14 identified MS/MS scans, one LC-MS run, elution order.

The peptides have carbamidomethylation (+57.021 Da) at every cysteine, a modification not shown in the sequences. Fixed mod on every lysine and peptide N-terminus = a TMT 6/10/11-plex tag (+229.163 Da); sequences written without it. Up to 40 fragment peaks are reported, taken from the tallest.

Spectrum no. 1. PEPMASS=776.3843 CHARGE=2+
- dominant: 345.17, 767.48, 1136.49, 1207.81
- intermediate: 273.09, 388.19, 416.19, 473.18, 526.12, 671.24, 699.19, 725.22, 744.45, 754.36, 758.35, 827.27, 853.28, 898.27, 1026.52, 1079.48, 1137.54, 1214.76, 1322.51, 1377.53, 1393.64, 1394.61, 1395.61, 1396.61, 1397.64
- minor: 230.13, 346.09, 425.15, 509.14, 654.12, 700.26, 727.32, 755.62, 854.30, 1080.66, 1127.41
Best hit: DAGPEQAQTSYR (prob. 0.99)
Precursor mass error: +0.8 ppm; Source protein: Voltage-dependent calcium channel beta subunit-associated regulatory protein (CBARP, Q8N350); Organism: Homo sapiens
Annotated peaks: 345.17 (b1); 388.19 (a2); 416.19 (b2); 425.15 (y3); 473.18 (b3); 509.14 (y4-17); 526.12 (y4); 654.12 (y5); 671.24 (a5); 699.19 (b5); 700.26 (b5 iso1); 725.22 (y6); 767.48 (prec-18^2); 827.27 (b6); 853.28 (y7); 854.30 (y7 iso1); 898.27 (b7); 1026.52 (b8); 1079.48 (y9); 1080.66 (y9 iso1); 1127.41 (b9); 1136.49 (y10); 1137.54 (y10 iso1); 1207.81 (y11); 1377.53 (b11)

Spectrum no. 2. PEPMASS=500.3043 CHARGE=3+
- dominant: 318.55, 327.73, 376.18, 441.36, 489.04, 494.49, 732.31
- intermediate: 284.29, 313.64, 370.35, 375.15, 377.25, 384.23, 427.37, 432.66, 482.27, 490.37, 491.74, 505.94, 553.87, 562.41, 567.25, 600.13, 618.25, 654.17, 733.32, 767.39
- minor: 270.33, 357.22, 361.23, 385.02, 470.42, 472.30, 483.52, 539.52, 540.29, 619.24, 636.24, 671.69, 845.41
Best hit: ISHSLNELK (prob. 0.99)
Precursor mass error: -0.7 ppm; Source protein: Alpha-catulin (CTNNAL1, Q9UBT7); Organism: Homo sapiens
Annotated peaks: 284.29 (b3^2); 318.55 (b4-18^2); 327.73 (b4^2); 357.22 (y7^3); 375.15 (b5-18^2); 376.18 (y1); 377.25 (y1 iso1); 384.23 (b5^2); 432.66 (b6-17^2 or b6-18^2); 441.36 (b6^2); 472.30 (y2-17); 494.49 (prec-18^3); 505.94 (b7^2); 562.41 (b8^2); 567.25 (b3); 618.25 (y3); 619.24 (y3 iso1); 636.24 (b4-18); 654.17 (b4); 732.31 (y4); 733.32 (y4 iso1); 767.39 (b5); 845.41 (y5)

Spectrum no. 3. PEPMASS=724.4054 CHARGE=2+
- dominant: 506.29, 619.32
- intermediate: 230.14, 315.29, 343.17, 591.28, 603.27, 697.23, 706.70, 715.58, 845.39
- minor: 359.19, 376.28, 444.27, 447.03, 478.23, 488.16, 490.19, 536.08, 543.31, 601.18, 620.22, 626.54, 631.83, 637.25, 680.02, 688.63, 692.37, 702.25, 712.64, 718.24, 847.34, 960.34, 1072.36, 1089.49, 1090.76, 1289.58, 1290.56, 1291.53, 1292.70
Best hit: EELEDLNK (prob. 0.99)
Precursor mass error: -0.6 ppm; Source protein: Syntaxin-2 (STX2, P32856); Organism: Homo sapiens
Annotated peaks: 376.28 (y1); 488.16 (b2); 490.19 (y2); 601.18 (b3); 603.27 (y3); 702.25 (a4); 715.58 (prec-18^2); 718.24 (y4); 845.39 (b5); 847.34 (y5); 960.34 (y6); 1089.49 (y7)

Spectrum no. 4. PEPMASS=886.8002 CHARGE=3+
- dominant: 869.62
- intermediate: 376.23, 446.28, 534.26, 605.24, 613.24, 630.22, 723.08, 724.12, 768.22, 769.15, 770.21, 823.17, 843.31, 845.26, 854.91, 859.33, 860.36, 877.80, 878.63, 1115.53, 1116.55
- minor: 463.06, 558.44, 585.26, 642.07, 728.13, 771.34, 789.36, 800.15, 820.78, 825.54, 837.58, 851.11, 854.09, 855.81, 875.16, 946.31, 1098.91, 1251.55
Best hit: GAQVNAVNQNGCTPLHYAASK (prob. 0.90)
Precursor mass error: +1.4 ppm; Source protein: 26S proteasome non-ATPase regulatory subunit 10 (PSMD10, O75832); Organism: Homo sapiens
Annotated peaks: 376.23 (y1); 463.06 (y2); 534.26 (y3); 558.44 (y8^2); 585.26 (b4); 605.24 (y4); 613.24 (b10^2); 642.07 (b11^2); 768.22 (y5); 769.15 (y5 iso1); 820.78 (b14^2); 869.62 (b7); 877.80 (b15^2); 946.31 (b16^2); 1098.91 (b19^2); 1115.53 (y8); 1116.55 (y8 iso1)

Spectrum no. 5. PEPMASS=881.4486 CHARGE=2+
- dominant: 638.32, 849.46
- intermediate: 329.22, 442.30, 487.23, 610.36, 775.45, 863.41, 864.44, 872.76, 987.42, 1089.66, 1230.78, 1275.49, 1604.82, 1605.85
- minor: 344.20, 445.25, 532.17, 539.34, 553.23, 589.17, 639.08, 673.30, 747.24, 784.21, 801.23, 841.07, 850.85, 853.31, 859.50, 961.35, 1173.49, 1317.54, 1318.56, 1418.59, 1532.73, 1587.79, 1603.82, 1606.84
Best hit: NTSGWWQGELQAR (prob. 0.99)
Precursor mass error: +1.7 ppm; Source protein: Intersectin-2 (ITSN2, Q9NZM3); Organism: Homo sapiens
Annotated peaks: 344.20 (b1); 445.25 (b2); 487.23 (y4); 532.17 (b3); 589.17 (b4); 673.30 (y6); 747.24 (a5); 775.45 (b5); 784.21 (y7-17); 801.23 (y7); 872.76 (prec-18^2); 961.35 (b6); 987.42 (y8); 1089.66 (b7); 1173.49 (y9); 1230.78 (y10); 1275.49 (b9); 1317.54 (y11); 1318.56 (y11 iso1); 1418.59 (y12); 1587.79 (b12)

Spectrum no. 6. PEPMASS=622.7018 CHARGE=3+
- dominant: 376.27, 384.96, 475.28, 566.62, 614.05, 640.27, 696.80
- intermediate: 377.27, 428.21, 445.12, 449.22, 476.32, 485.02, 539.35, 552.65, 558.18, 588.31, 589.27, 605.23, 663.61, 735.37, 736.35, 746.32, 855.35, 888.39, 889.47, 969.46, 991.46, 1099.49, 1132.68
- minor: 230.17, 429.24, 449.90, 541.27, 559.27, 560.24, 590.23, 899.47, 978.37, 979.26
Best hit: RVPADEAYFIVK (prob. 0.99)
Precursor mass error: +1.0 ppm; Source protein: FERM, ARHGEF and pleckstrin domain-containing protein 2 (FARP2, O94887); Organism: Homo sapiens
Annotated peaks: 376.27 (y1); 377.27 (y1 iso1); 384.96 (b5^2); 449.22 (b6^2); 449.90 (y5^2); 475.28 (y2); 476.32 (y2 iso1); 485.02 (b7^2 or y6^2); 541.27 (y7-17^2 or y7-18^2); 566.62 (b8^2); 588.31 (y3); 589.27 (y3 iso1); 640.27 (b9^2); 696.80 (b10^2); 735.37 (y4); 746.32 (b11^2); 969.46 (y6)

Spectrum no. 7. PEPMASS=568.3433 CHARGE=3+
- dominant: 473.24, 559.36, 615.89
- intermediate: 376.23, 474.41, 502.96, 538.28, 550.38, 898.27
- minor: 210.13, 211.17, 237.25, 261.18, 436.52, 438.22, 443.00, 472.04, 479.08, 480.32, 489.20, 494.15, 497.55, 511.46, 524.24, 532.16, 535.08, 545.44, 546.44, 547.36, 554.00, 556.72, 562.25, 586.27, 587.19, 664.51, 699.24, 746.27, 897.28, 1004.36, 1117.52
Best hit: GFLAQEELLPK (prob. 0.99)
Precursor mass error: +0.6 ppm; Source protein: Merlin (NF2, P35240); Organism: Homo sapiens
Annotated peaks: 237.25 (y2^2); 376.23 (y1); 473.24 (y2); 474.41 (y2 iso1); 479.08 (y6^2); 502.96 (b7^2); 547.36 (b3); 550.38 (b8-18^2); 559.36 (b8^2); 586.27 (y3); 587.19 (y3 iso1); 615.89 (b9^2); 664.51 (b10^2); 746.27 (b5); 1004.36 (b7); 1117.52 (b8)

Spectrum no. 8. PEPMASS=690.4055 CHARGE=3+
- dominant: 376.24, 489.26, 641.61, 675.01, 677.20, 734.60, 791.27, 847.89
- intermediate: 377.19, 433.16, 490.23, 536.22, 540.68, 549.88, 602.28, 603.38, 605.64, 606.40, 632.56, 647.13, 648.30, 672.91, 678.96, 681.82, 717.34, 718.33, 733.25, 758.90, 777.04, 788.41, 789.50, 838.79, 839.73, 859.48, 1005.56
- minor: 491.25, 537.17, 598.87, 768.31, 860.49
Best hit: ELHSTATQLAADLLK (prob. 0.90)
Precursor mass error: +0.6 ppm; Source protein: Alpha-catulin (CTNNAL1, Q9UBT7); Organism: Homo sapiens
Annotated peaks: 376.24 (y1); 377.19 (y1 iso1); 489.26 (y2); 490.23 (y2 iso1); 602.28 (y3); 605.64 (b9^2); 641.61 (b10^2); 677.20 (b11^2); 717.34 (y4); 718.33 (y4 iso1); 734.60 (b12^2); 788.41 (y5); 789.50 (y5 iso1); 791.27 (b13^2); 847.89 (b14^2); 859.48 (y6); 860.49 (y6 iso1)

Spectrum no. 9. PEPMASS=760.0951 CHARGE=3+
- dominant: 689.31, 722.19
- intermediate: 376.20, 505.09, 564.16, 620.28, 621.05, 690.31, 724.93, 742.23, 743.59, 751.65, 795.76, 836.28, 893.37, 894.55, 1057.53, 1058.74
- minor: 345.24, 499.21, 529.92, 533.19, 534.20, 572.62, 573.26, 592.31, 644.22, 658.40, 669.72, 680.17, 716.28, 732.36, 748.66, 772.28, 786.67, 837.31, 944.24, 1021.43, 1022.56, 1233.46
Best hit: GVISSVDGISLQGFPSEK (prob. 0.99)
Precursor mass error: +0.6 ppm; Source protein: Zinc finger FYVE domain-containing protein 16 (ZFYVE16, Q7Z3T8); Organism: Homo sapiens
Annotated peaks: 345.24 (y4^2); 376.20 (y1); 499.21 (b3); 505.09 (y2); 572.62 (b10^2); 592.31 (y3); 620.28 (b11-18^2); 689.31 (y4); 690.31 (y4 iso1); 722.19 (b13^2); 772.28 (b6); 795.76 (b14^2); 836.28 (y5); 893.37 (y6); 1021.43 (y7); 1057.53 (b9)

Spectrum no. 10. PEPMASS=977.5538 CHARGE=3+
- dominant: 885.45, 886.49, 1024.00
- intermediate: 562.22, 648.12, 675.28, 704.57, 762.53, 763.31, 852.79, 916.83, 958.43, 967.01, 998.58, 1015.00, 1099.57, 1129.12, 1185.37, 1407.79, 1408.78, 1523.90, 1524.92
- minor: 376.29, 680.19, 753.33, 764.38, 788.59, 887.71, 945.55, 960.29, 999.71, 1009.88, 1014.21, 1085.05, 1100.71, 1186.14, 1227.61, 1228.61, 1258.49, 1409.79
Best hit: VHPAEPFTGELPAQQTLPILGEK (prob. 0.99)
Precursor mass error: +2.6 ppm; Source protein: Acetyl-CoA carboxylase 2 (ACACB, O00763); Organism: Homo sapiens
Annotated peaks: 376.29 (y1); 562.22 (y3); 648.12 (b10^2); 675.28 (y4); 704.57 (b11^2); 753.33 (b12^2 or y12-18^2); 762.53 (y12^2); 852.79 (b14^2); 885.45 (y6); 886.49 (y6 iso1); 916.83 (b15^2); 958.43 (b16-17^2 or b16-18^2); 967.01 (b16^2); 998.58 (y7); 999.71 (y7 iso1); 1015.00 (b17-17^2 or b17-18^2); 1024.00 (b17^2); 1085.05 (y18^2); 1099.57 (y8); 1100.71 (y8 iso1); 1185.37 (b20^2); 1227.61 (y9); 1407.79 (b11); 1408.78 (y11-18); 1409.79 (y11-18 iso1); 1523.90 (y12)

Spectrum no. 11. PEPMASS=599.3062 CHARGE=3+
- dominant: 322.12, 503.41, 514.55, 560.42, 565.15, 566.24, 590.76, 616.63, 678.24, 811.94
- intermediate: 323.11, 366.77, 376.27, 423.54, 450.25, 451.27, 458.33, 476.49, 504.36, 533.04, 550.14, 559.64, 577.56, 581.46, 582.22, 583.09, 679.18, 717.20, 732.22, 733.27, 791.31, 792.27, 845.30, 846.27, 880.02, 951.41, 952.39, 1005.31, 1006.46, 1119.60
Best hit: NCEVLCLIDQFR (prob. 0.99)
Precursor mass error: +0.4 ppm; Source protein: Low-density lipoprotein receptor-related protein 6 (LRP6, O75581); Organism: Homo sapiens
Annotated peaks: 322.12 (y2); 366.77 (b4^2); 450.25 (y3); 476.49 (y7^2); 503.41 (b6^2); 533.04 (y8^2); 559.64 (b7^2); 565.15 (y4); 616.63 (b8^2); 678.24 (y5); 732.22 (b4); 791.31 (y6); 845.30 (b5); 951.41 (y7); 1005.31 (b6); 1006.46 (b6 iso1)

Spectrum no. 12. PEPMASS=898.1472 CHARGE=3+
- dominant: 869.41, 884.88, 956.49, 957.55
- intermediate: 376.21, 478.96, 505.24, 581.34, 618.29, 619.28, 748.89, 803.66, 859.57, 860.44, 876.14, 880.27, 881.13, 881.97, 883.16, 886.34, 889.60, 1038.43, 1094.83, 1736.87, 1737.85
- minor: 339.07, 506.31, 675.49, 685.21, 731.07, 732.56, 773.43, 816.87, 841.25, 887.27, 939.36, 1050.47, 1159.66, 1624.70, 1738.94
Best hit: VLGWGGSYDDDTQLPQILEK (prob. 0.90)
Precursor mass error: +1.3 ppm; Source protein: Diacylglycerol kinase eta (DGKH, Q86XP1); Organism: Homo sapiens
Annotated peaks: 376.21 (y1); 478.96 (y6^2); 505.24 (y2); 506.31 (y2 iso1); 618.29 (y3); 619.28 (y3 iso1); 685.21 (b4); 859.57 (y5); 869.41 (b14^2); 886.34 (b7); 887.27 (b7 iso1); 956.49 (y6); 1038.43 (b17^2); 1094.83 (b18^2); 1736.87 (b14)

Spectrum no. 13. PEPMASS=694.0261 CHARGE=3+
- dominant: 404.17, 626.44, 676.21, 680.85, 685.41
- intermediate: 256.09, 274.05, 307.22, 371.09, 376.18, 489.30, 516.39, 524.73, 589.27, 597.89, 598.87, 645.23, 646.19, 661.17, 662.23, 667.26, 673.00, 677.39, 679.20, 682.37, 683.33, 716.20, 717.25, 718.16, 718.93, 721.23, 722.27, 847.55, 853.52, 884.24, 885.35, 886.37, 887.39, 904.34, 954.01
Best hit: YSLQYYM(+15.99)GLAEELVR (prob. 0.90)
Precursor mass error: +0.7 ppm; Source protein: Pyruvate carboxylase, mitochondrial (PC, P11498); Organism: Homo sapiens
Annotated peaks: 256.09 (y2-18); 274.05 (y2); 597.89 (b7^2); 626.44 (b8^2); 645.23 (y5); 646.19 (y5 iso1); 683.33 (b9^2); 716.20 (y6); 717.25 (y6 iso1); 721.23 (b4); 722.27 (b4 iso1); 847.55 (b12^2); 884.24 (b5); 885.35 (b5 iso1); 886.37 (y8); 904.34 (b13^2)

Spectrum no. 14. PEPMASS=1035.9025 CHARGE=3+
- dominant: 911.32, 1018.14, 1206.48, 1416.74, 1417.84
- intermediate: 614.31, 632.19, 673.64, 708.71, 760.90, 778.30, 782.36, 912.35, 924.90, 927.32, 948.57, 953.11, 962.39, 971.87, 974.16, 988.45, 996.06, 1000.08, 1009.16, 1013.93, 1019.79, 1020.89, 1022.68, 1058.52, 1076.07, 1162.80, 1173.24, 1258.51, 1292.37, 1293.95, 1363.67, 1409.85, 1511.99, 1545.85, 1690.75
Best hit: LATVPAEPPAGLLTEPLPAMEQQTVFR (prob. 0.90)
Precursor mass error: +2.4 ppm; Source protein: Autophagy-related protein 2 homolog A (ATG2A, Q2TAZ0); Organism: Homo sapiens
Annotated peaks: 614.31 (b4); 632.19 (y5-18); 708.71 (y12^2); 778.30 (y6); 782.36 (b6); 911.32 (b7); 912.35 (b7 iso1); 1162.80 (y21^2); 1206.48 (y10); 1416.74 (y12); 1417.84 (y12 iso1); 1545.85 (y13)

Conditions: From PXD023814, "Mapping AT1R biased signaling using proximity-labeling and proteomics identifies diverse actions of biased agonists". The sample was sourced from Homo sapiens. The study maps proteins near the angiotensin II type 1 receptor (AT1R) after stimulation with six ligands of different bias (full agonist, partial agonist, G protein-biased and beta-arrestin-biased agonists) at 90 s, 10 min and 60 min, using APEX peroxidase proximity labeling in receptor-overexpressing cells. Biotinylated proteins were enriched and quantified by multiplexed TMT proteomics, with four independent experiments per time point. Sample details: material: cells (streptavidin-enriched proximity-labeled proteins); genotype: doxycycline-inducible AT1R-APEX overexpression; extract: biotin-streptavidin enrichment; method: TMT multiplexed labeling, Orbitrap. Protease used: trypsin. The fragmentation method was CID. Expect fragment mass errors of up to 0.5 m/z.